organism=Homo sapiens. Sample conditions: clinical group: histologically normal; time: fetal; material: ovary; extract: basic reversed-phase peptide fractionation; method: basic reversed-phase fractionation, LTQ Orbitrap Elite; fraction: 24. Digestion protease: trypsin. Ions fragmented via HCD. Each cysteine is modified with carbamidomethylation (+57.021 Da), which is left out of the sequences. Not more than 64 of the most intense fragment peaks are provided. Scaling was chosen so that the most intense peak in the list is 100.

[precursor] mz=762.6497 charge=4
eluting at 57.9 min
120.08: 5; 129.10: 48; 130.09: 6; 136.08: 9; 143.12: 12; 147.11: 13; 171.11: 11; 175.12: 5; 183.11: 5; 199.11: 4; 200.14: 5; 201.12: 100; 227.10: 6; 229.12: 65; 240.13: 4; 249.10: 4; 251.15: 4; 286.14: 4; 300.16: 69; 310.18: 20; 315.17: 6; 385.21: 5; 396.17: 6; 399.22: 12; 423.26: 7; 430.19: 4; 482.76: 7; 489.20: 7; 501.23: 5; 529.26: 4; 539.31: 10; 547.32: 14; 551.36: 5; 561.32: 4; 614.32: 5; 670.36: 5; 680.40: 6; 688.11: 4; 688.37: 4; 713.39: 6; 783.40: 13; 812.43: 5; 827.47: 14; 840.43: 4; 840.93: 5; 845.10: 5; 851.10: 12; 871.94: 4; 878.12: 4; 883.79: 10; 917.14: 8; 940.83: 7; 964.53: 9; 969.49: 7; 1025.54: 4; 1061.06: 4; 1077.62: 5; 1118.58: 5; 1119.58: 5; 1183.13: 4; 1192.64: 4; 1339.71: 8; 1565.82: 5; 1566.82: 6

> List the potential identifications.
DLAVVDAKDAIKENPEFDLHFEKIYK
Match probability: 0.99
Next best: n/a

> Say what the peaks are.
120.08 imm F | 129.10 y1-H2O | 130.09 y1-NH3 | 136.08 imm Y | 143.12 int AV-CO | 147.11 y1 | 171.11 int AV | 199.11 int PE-CO | 200.14 int AK | 201.12 a2 | 227.10 int PE | 229.12 b2 | 251.15 int LH | 286.14 int VDA | 300.16 b3 | 310.18 y2 | 315.17 int DAK | 385.21 int AVVD | 399.22 b4 | 423.26 y3 | 430.19 int DAKD | 482.76 y7++ | 489.20 int PEFD | 539.31 y8++ | 551.36 y4 | 670.36 y10++ | 680.40 y5 | 783.40 y12++ | 812.43 y20+++ | 827.47 y6 | 840.43 y13++ | 840.93 y13++ isotope | 883.79 y22+++ | 964.53 y7 | 1025.54 y16++ | 1061.06 y17++ | 1077.62 y8 | 1118.58 y18++ | 1192.64 y9 | 1339.71 y10 | 1565.82 y12 | 1566.82 y12 isotope